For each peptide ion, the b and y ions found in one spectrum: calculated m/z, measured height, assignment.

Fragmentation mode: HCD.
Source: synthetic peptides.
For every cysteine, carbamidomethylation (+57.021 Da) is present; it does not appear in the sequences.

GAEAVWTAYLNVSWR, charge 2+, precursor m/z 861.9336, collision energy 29
129.066 95 b2
175.119 61 y1
258.108 176 b3
329.146 563 b4
361.198 80 y2
428.214 381 b5
448.230 228 y3
547.299 75 y4
614.293 153 b6
648.330 35 y10++
661.342 249 y5
715.341 96 b7
774.426 198 y6
786.378 72 b8
833.423 12 y14++
937.489 476 y7
949.441 56 b9
1008.526 489 y8
1062.526 17 b10
1109.574 757 y9
1275.637 20 b12
1295.653 999 y10
1394.722 143 y11
1465.759 16 y12

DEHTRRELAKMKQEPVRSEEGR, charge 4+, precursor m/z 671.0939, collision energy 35
175.119 346 y1
232.140 657 y2
245.077 37 b2
361.183 167 y3
382.136 59 b3
398.196 46 b6++
462.718 122 b7++
465.244 999 y8++
499.265 46 b12+++
519.260 47 b8++
525.275 52 y13+++
529.765 53 y9++
541.951 52 b13+++
554.778 43 b9++
577.258 146 y5
584.965 166 b14+++
586.649 58 y15+++
593.794 164 y10++
617.316 78 b15+++
618.826 102 b10++
650.339 88 b16+++
657.842 277 y11++
681.697 59 y17+++
684.346 60 b11++
723.362 348 y12++
731.383 82 b18+++
748.394 83 b12++
774.397 88 b19+++
787.409 187 y13++
812.423 127 b13++
817.412 292 b20+++
822.928 68 y14++
836.419 100 b21+++
876.944 285 b14++
879.470 96 y15++

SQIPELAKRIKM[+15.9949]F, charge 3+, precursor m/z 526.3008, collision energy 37
166.086 175 y1
216.098 999 b2
313.122 77 y2
329.182 34 b3
441.217 20 y3
455.271 17 y7++
511.813 86 y8++
554.301 11 y4
576.334 74 y9++
624.860 518 y10++
681.402 66 y11++
710.402 29 y5
838.497 49 y6
909.534 91 y7
1022.618 83 y8
1151.661 37 y9
1248.713 9 y10

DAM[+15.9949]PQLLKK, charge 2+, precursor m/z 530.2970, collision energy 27
147.113 93 y1
187.071 116 b2
275.208 79 y2
334.107 302 b3
363.747 40 y6++
388.292 42 y3
437.265 301 y7++
472.784 155 y8++
501.376 35 y4
559.218 13 b5
629.434 19 y5
672.302 34 b6
726.487 999 y6
785.386 47 b7
873.523 61 y7
913.481 8 b8

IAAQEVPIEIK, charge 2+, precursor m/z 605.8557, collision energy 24
147.113 127 y1
185.128 722 b2
256.166 257 b3
260.197 171 y2
300.192 17 y5++
384.224 185 b4
389.239 72 y3
478.277 259 y8++
502.324 21 y4
513.267 164 b5
513.795 516 y9++
549.314 131 y10++
599.376 999 y5
612.335 208 b6
698.445 443 y6
709.388 25 b7
822.472 23 b8
827.487 759 y7
951.515 41 b9
955.546 313 y8
1026.583 545 y9
1064.599 21 b10
1097.620 189 y10

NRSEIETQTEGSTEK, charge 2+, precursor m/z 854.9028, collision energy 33
147.113 604 y1
271.151 181 b2
276.155 415 y2
358.183 46 b3
377.203 490 y3
415.704 42 b7++
464.235 278 y4
479.733 66 b8++
487.226 420 b4
521.257 999 y5
530.257 149 b9++
600.310 449 b5
623.289 131 b11++
650.299 341 y6
729.353 742 b6
751.347 342 y7
797.881 55 y14++
830.400 332 b7
879.405 111 y8
958.459 618 b8
980.453 282 y9
1059.506 340 b9
1109.496 189 y10
1188.549 666 b10
1222.580 112 y11
1245.571 351 b11
1332.603 264 b12
1433.650 230 b13
1438.654 99 y13
1562.693 278 b14

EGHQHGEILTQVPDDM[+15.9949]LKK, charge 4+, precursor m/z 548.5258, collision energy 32
147.113 96 y1
187.071 19 b2
275.208 39 y2
323.638 19 b6++
388.160 106 b7++
388.292 18 y3
431.721 518 y7++
444.702 442 b8++
452.189 24 b4
481.255 25 y8++
501.244 368 b9++
535.327 27 y4
545.284 22 y9++
551.767 333 b10++
589.248 42 b5
615.797 159 b11++
650.354 101 y5
665.331 33 b12++
765.381 159 y6
775.312 109 b7
862.434 999 y7
888.396 165 b8
961.502 45 y8
1001.480 111 b9
1102.528 48 b10
1230.586 23 b11

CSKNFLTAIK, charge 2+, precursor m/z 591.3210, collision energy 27
147.113 999 y1
248.070 262 b2
260.197 573 y2
331.234 365 y3
376.165 166 b3
426.208 191 b7++
432.282 337 y4
461.726 292 b8++
467.790 524 y8++
490.208 98 b4
511.306 279 y9++
545.366 169 y5
637.276 94 b5
692.434 273 y6
750.360 173 b6
806.477 780 y7
851.408 147 b7
922.445 779 b8
934.572 416 y8
1021.604 108 y9
1035.529 407 b9

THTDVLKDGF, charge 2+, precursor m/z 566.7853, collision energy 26
166.086 788 y1
239.114 999 b2
340.162 211 b3
455.735 116 b8++
466.230 270 y4
516.261 289 y9++
554.257 126 b5
579.314 188 y5
667.341 140 b6
793.409 169 y7
894.457 892 y8